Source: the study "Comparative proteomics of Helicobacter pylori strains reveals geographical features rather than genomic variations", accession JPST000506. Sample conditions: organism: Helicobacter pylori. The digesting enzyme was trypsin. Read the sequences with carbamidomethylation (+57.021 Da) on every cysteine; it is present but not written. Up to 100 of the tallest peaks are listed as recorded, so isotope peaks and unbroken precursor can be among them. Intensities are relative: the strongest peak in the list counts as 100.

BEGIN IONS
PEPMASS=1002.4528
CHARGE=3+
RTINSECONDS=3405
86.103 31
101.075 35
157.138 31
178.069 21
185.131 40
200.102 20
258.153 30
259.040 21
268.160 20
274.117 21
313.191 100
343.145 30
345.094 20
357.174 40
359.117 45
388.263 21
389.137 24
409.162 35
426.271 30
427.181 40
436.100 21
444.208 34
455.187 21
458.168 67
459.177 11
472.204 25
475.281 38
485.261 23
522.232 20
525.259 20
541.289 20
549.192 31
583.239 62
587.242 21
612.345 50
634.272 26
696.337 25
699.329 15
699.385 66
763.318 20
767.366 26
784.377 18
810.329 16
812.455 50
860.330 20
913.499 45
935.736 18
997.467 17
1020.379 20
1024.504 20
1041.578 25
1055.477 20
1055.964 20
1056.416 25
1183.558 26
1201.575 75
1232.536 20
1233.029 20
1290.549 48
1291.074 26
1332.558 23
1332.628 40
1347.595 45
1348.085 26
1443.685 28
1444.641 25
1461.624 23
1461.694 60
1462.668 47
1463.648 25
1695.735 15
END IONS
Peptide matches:
#1 IAQIDNEIDCCIVEMCQTLSHSLQK	secure
Elemental formula: C123H205N35O44S4
Share of listed intensity explained: 43%
Bond coverage: 16 of 24
Protein match: Endonuclease MutS2 (mutS2, A0A7K1P1X1)
Position in protein: 245-269
Species: Helicobacter pylori
Measured neutral mass: 3004.337 Da
Stretches of unproven order: I1-A2, N6-E7, I8-D9, I12-V13, S22-K25
Marked peaks: 185.131 [b2], 313.191 [b3], 357.174 [QID internal], 359.117 [DNE internal], 426.271 [b4], 472.204 [IDNE internal], 475.281 [y4], 541.289 [b5], 612.345 [y5], 699.385 [y6], 767.366 [b7-NH3], 784.377 [b7], 812.455 [y7], 913.499 [y8], 997.467 [y16^2], 1041.578 [y9], 1201.575 [y10], 1290.549 [y21^2], 1332.558 [b11], 1332.628 [y11], 1443.685 [y12-H2O], 1444.641 [y12-NH3], 1461.694 [y12]